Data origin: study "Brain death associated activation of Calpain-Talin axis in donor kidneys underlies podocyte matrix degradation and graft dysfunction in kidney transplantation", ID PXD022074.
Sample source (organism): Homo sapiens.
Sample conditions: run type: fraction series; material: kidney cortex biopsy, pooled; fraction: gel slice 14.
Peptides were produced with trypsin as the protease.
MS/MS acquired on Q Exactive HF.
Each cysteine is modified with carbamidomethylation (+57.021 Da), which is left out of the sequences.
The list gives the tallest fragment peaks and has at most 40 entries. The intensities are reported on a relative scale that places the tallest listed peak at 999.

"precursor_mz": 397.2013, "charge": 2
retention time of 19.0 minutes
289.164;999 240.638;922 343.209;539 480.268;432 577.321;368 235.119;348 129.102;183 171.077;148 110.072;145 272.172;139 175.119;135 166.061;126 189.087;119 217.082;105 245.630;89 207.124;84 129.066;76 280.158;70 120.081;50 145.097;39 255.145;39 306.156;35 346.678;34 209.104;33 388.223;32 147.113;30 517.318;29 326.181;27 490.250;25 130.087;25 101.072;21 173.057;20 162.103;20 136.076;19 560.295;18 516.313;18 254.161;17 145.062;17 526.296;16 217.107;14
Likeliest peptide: TDPHAPR
Certainty: 99%
Matched intensity: 81%
Backbone bonds with an ion: 6 of 6
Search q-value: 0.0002
Protein match: Acyl-CoA dehydrogenase family member 10 (ACAD10, Q6JQN1)
Location: 844-850
Measured neutral mass: 792.388 Da
What each peak is:
m/z 175.119: y(1)
m/z 272.172: y(2)
m/z 343.209: y(3)
m/z 480.268: y(4)
m/z 240.638: y(4)(2+)
m/z 577.321: y(5)
m/z 289.164: y(5)(2+)
m/z 346.678: y(6)(2+)
m/z 217.082: b(2)
m/z 254.161: y(2)-18
m/z 255.145: y(2)-17
m/z 326.181: y(3)-17
m/z 560.295: y(5)-17
m/z 189.087: a(2)
m/z 207.124: internal PH-28
m/z 209.104: internal HA
m/z 235.119: internal PH
m/z 306.156: internal PHA
m/z 110.072: imm. H